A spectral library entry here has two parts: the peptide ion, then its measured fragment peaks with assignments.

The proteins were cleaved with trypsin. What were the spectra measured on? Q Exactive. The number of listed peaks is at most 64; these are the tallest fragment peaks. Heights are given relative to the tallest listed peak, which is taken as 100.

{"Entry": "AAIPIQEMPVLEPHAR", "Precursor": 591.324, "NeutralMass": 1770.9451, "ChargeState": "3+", "mzs": [101.070,102.055,104.054,110.072,115.087,120.081,129.103,130.086,136.076,141.103,143.082,147.113,159.092,169.097,169.134,175.119,181.061,183.150,185.093,192.111,197.129,198.088,211.144,217.134,230.114,235.120,240.098,241.081,242.151,243.134,246.156,256.166,258.109,258.160,306.156,310.213,339.204,366.188,371.138,371.189,372.124,383.215,389.149,463.243,468.246,480.269,523.289,571.292,599.287,609.311,696.339,722.395,739.320,795.408,821.464,838.384,879.499,901.490,912.479,918.517,1049.554,1178.614,1179.585,1306.648], "intensities": [9.3,5.5,11.4,10.2,8.2,14.4,13.0,6.6,9.8,8.9,9.4,8.7,18.0,11.3,22.1,15.6,4.9,44.3,3.2,4.0,13.0,3.8,19.0,3.9,5.1,13.0,6.5,3.8,5.5,3.6,6.3,3.6,18.8,3.5,3.6,3.2,22.6,3.9,4.0,4.9,3.8,7.5,9.0,13.8,36.4,100.0,5.3,3.6,20.7,18.4,3.8,35.1,12.6,5.6,9.9,3.8,3.9,5.0,5.7,97.5,18.4,6.7,5.0,10.8], "label": ["immonium Q","immonium E","immonium M","immonium H","a2","","","","","","b2","","","","int. PV-CO","y1","","int. IP-CO","","y3++","int. PV","","int. IP","","int. QE-CO","int. PH","int. QE-H2O","","int. IQ","int. LE","y2","b3","int. QE","","int. PHA","int. PVL","int. PIQ","y3-NH3","int. QEM-H2O","","","y3","int. QEM","y4-NH3","int. PIQE","y4","","","int. PIQEM","y5","int. PIQEMP","y6","","","y7","","","y8-NH3","","y8","y9","","","y11"]}
ID confidence: very high, 99%

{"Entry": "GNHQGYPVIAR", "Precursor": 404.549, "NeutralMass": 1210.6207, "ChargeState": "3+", "mzs": [101.071,107.049,110.072,112.087,115.087,116.071,119.050,120.081,129.102,130.086,136.076,147.113,148.076,155.093,157.134,158.093,169.061,169.134,175.120,185.104,185.165,186.088,186.124,193.098,197.129,200.093,203.103,204.135,213.160,222.604,227.126,229.131,235.084,246.156,252.109,266.126,267.626,278.120,290.113,292.104,305.135,309.132,310.213,323.147,326.159,342.214,359.241,369.250,420.162,427.174,437.190,458.310,460.157,477.183,494.209,555.363,567.232,581.235,595.225,612.255,629.281,657.274,709.305,726.334], "intensities": [16.0,7.5,87.1,5.4,12.8,9.7,9.9,33.1,21.3,10.7,99.0,8.5,11.9,4.6,10.5,20.1,12.2,50.6,72.4,6.4,5.1,8.8,4.7,8.8,37.1,7.6,3.5,4.1,4.9,6.8,10.4,27.5,5.4,24.2,4.5,7.9,7.0,9.2,5.4,6.4,5.8,15.8,5.9,4.6,6.9,7.3,89.3,9.1,8.0,16.2,7.8,59.6,3.9,10.8,16.9,100.0,5.5,16.1,22.3,52.8,26.7,8.7,8.4,23.4], "label": ["immonium Q","","immonium H","immonium R-NH3","","","","","","","immonium Y","","","","","y1-NH3","","int. PV-CO","y1","","int. VI-CO","int. QG","","","int. PV","","","","int. VI","","","y2-NH3","","y2","int. NH","int. HQ","","","","b3-NH3","","b3","int. PVI","int. HQG","","y3-NH3","y3","","b4-NH3","","b4","y4","","b5-NH3","b5","y5","","","","","a6","b6","",""]}
ID confidence: very high, 99%

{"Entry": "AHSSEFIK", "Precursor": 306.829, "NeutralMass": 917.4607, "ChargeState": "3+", "mzs": [102.056,103.055,110.072,120.081,129.067,129.103,130.050,130.087,136.076,136.087,138.067,147.113,156.078,164.082,166.062,175.120,179.093,181.109,186.092,191.094,192.077,199.072,207.088,209.104,221.104,225.099,231.114,233.166,242.187,246.099,248.115,253.094,258.099,260.115,260.198,261.161,266.125,276.110,278.126,284.136,293.146,294.121,296.137,304.106,320.135,322.115,329.135,330.119,335.146,337.161,338.183,340.127,347.146,355.172,365.158,382.184,383.169,400.194,407.266,423.162,494.200,512.210,518.299,577.252], "intensities": [23.9,4.8,27.9,100.0,2.1,32.6,10.2,45.8,3.5,6.0,1.6,55.9,1.4,1.7,9.7,3.5,2.2,13.4,2.7,3.3,18.7,1.8,3.5,71.8,2.6,6.5,4.4,17.5,3.3,3.1,2.6,1.3,2.0,4.3,21.2,2.3,2.0,1.9,10.0,2.8,1.5,1.9,14.4,2.3,1.3,7.9,1.5,1.4,1.5,3.5,1.2,3.7,8.8,6.6,16.6,1.6,5.6,4.3,10.6,1.3,3.4,2.0,3.4,2.9], "label": ["immonium E","","immonium H","immonium F","","y1-H2O","","y1-NH3","","","","y1","","","","","","a2","","b2-H2O","","","int. HS-H2O","b2","","int. HS","","int. FI-CO","y2-H2O","","","","","","y2","int. FI","","","b3-H2O","","","","b3","","","","","","","","","","","a4","b4-H2O","","b4","","y3","","b5-H2O","b5","y4-H2O",""]}
ID confidence: very high, 99%

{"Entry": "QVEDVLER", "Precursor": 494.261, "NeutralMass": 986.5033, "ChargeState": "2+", "mzs": [101.070,102.056,110.072,112.088,115.087,116.071,119.050,120.081,129.067,130.087,130.098,136.076,138.092,155.118,158.093,175.119,181.061,182.129,183.114,185.165,187.108,193.098,199.072,200.140,201.124,207.113,210.124,211.109,215.103,215.139,221.092,226.120,227.067,228.135,243.135,245.077,257.198,269.124,287.136,298.140,304.162,326.136,339.166,340.150,344.145,382.211,400.220,417.248,454.194,455.187,504.279,516.316,553.262,591.310,631.342,720.353,742.376,760.385,770.363,855.471,859.452,969.507,992.526,1002.513], "intensities": [7.9,27.2,11.7,5.2,3.4,6.1,4.4,4.6,5.4,2.7,2.7,41.4,12.2,11.6,9.5,72.3,3.4,90.7,100.0,3.2,5.5,7.3,3.5,33.5,3.6,3.8,19.6,13.2,3.3,5.4,4.3,3.9,8.9,4.1,8.5,19.7,7.6,9.2,14.9,2.5,25.6,4.8,4.2,6.3,12.8,4.4,10.3,47.6,11.7,6.5,3.0,67.5,6.6,4.7,42.7,2.7,23.0,85.4,3.1,7.1,8.3,32.9,2.4,4.6], "label": ["a1","immonium E","","immonium R-NH3","","","","","","","","","","","y1-NH3","y1","","","","","int. DV-CO","","","a2","","","b2-H2O","b2-NH3","int. DV","int. LE-CO","","","int. ED-H2O","b2","int. LE","int. ED","","","y2-NH3","","y2","int. VED-H2O","b3-H2O","b3-NH3","int. VED","","y3-NH3","y3","b4-H2O","","","y4","b5-H2O","","y5","","y6-H2O","y6","","","y7","","",""]}
ID confidence: very high, 99%

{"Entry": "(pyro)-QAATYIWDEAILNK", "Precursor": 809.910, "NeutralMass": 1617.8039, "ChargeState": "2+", "mzs": [101.072,120.081,129.103,130.087,136.076,141.102,145.098,147.113,155.082,159.092,173.093,183.078,186.088,199.181,201.088,219.114,219.150,226.119,237.124,244.130,245.077,247.145,249.161,254.114,259.124,261.157,285.156,300.172,302.114,311.137,314.173,315.204,316.115,321.194,327.168,333.156,337.151,355.163,372.156,374.240,429.196,429.247,431.158,455.195,472.222,485.169,487.327,500.215,502.194,518.227,542.280,558.360,587.279,615.282,670.383,687.399,728.358,802.432,988.520,989.505,1040.563,1101.573,1187.633,1547.706], "intensities": [4.6,28.9,19.6,6.7,53.2,3.2,11.8,16.0,18.6,12.9,7.6,2.8,8.4,2.6,5.2,3.3,19.6,14.7,14.3,4.4,8.5,6.4,11.0,9.2,2.6,26.7,2.9,4.7,7.6,3.9,3.1,13.4,20.7,3.4,9.5,3.3,100.0,49.3,2.9,29.2,13.4,2.8,8.2,3.4,11.5,6.4,7.4,32.7,17.8,6.8,2.7,3.3,3.2,14.7,5.6,5.7,6.1,8.9,20.0,6.0,2.5,4.8,2.7,2.7], "label": ["immonium Q","","y1-H2O","y1-NH3","immonium Y","","int. AT-CO","y1","a2","immonium W","int. AT","b2","","","int. EA","","","a3","","y2-NH3","int. DE","","","b3","","y2","","int. IW","int. WD","","int. EAI","","int. DEA","","a4","","b4-H2O","b4","","y3","int. DEAI","","int. WDE","","","","y4","b5-H2O","int. WDEA","b5","","y5","","","y6-NH3","y6","","y7","y8","","","y9","",""]}
ID confidence: very high, 99%